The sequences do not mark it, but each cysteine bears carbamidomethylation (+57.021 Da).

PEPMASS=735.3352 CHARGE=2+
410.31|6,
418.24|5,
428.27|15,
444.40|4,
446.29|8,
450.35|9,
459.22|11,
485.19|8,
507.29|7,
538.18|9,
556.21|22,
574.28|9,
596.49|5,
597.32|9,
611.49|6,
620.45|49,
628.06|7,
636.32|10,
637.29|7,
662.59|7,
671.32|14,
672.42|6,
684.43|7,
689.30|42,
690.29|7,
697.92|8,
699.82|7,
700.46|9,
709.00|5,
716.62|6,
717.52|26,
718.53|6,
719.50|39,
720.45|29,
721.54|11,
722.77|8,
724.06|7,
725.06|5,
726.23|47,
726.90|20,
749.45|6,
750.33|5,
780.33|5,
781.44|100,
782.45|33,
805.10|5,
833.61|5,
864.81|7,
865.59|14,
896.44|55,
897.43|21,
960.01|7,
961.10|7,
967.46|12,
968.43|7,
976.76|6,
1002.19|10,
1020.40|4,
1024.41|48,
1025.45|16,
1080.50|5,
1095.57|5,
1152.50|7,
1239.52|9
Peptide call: TESGAGADPSFQFR
Match confidence: very strong, 99%
Modifications: none | Molecular formula: C63H92N18O23 | Theoretical neutral mass: 1468.6583 Da | Precursor mass error: -1.6 ppm | Explained intensity: 62% | Backbone bonds with an ion: 10 of 13 | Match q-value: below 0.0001 | Neutral mass: 1468.656 Da | Residues the ladder does not order: T1-E2, Q12-R14
Labelled peaks: 418.24 [a5]; 428.27 [b5-H2O]; 446.29 [b5]; 450.35 [y3]; 485.19 [b6-H2O]; 556.21 [b7-H2O]; 574.28 [b7]; 597.32 [y4]; 620.45 [y12^2]; 671.32 [b8-H2O]; 672.42 [b8-H2O iso1]; 684.43 [y5]; 689.30 [b8]; 690.29 [b8 iso1]; 726.23 [p-H2O^2]; 781.44 [y6]; 782.45 [y6 iso1]; 896.44 [y7]; 897.43 [y7 iso1]; 967.46 [y8]; 968.43 [y8 iso1]; 1020.40 [b11]; 1024.41 [y9]; 1025.45 [y9 iso1]; 1095.57 [y10]; 1152.50 [y11]; 1239.52 [y12]

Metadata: The sample was taken from Magallana gigas. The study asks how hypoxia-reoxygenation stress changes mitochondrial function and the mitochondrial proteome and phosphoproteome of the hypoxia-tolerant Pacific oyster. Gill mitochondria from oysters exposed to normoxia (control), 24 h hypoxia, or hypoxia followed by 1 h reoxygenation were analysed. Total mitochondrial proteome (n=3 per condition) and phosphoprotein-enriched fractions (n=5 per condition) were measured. Experimental condition: material: gill mitochondria; extract: phosphoprotein-enriched mitochondrial proteins. The digesting enzyme was trypsin. MS2 resolution: low (0.5 m/z tolerance).